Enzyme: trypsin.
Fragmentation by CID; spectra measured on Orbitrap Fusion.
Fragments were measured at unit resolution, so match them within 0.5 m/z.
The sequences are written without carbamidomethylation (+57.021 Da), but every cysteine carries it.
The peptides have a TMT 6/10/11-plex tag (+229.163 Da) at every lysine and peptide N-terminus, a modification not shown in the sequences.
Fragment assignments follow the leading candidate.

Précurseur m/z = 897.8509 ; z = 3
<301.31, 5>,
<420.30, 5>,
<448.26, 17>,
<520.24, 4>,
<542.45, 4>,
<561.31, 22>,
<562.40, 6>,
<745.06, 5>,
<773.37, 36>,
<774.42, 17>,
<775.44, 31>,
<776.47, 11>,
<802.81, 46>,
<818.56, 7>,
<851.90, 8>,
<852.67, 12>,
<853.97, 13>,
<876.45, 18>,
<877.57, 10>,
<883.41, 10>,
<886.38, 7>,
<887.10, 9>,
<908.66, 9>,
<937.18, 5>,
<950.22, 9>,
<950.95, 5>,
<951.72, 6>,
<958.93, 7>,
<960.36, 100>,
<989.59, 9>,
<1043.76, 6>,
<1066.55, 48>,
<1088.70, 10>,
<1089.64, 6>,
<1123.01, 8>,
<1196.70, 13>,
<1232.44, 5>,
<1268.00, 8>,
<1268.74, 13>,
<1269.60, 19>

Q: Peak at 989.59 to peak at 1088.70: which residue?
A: The residue mass of valine (V) is 99.07, which matches the gap of 99.11.

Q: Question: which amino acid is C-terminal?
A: K, that is, lysine.

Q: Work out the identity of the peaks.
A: b1 301.31 | a2 420.30 | b2 448.26 | y3 520.24 | b3 561.31 | b3 13C 562.40 | b9^2 745.06 | b5 773.37 | b5 13C 774.42 | y6 775.44 | y6 13C 776.47 | b10^2 802.81 | b11^2 851.90 | y7 876.45 | y7 13C 877.57 | y13^2 886.38 | b12^2 908.66 | b13-H2O^2 950.22 | b13^2 958.93 | y14^2 960.36 | y8 989.59 | y16^2 1066.55 | y9 1088.70 | y9 13C 1089.64

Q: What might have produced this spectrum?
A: AFLPDFPNKDVITPSASGK - secure

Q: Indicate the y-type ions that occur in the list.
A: y3, y6, y7, y8, y9, y13, y14 and y16.

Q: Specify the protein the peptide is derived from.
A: cysteine desulfurase (PAPYR_904, A0ABQ8UT33), residues 144 to 162.